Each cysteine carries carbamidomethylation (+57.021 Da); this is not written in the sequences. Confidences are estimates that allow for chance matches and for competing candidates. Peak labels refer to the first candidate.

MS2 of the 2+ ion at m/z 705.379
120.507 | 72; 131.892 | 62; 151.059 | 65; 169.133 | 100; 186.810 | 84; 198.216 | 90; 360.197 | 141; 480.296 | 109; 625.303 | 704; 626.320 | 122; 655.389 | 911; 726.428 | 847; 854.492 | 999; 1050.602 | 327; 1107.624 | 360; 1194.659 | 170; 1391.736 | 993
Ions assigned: 360.197 y3 +GQR, 655.389 y6 +PVV, 726.428 y7 +A, 854.492 y8 +Q, 1050.602 y10 +PV, 1107.624 y11 +G, 1194.659 y12 +S
Putative peptide: QSSGPVQAPVVGQR - very strong, 99%
Calculated mass: 1408.7423 Da
Bonds covered: 7 of 13
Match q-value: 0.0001
Protein match: Protein arginine N-methyltransferase (LOC113498157, A0A7E5VZY1)
Organism: Trichoplusia ni
Neutral mass: 1408.743 Da
Order not fixed by the main ion series: Q1-S2, P5-V6, P9-V11, G12-R14

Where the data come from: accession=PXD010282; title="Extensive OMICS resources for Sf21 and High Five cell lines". Species listed for the study: Spodoptera frugiperda and Trichoplusia ni. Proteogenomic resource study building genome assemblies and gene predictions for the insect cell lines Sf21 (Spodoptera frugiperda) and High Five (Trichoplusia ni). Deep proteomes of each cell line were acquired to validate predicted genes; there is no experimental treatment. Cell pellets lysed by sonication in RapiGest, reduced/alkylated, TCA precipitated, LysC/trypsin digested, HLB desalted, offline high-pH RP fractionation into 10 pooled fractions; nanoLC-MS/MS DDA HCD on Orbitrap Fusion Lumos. The sample: strain: High Five; material: cells; extract: tryptic peptides, high pH reversed-phase prefractionated; method: MaxQuant Andromeda peak list, HCD FTMS. The protease here was trypsin. Processing: isotope clusters collapsed and converted to charge 1; other peaks left as measured.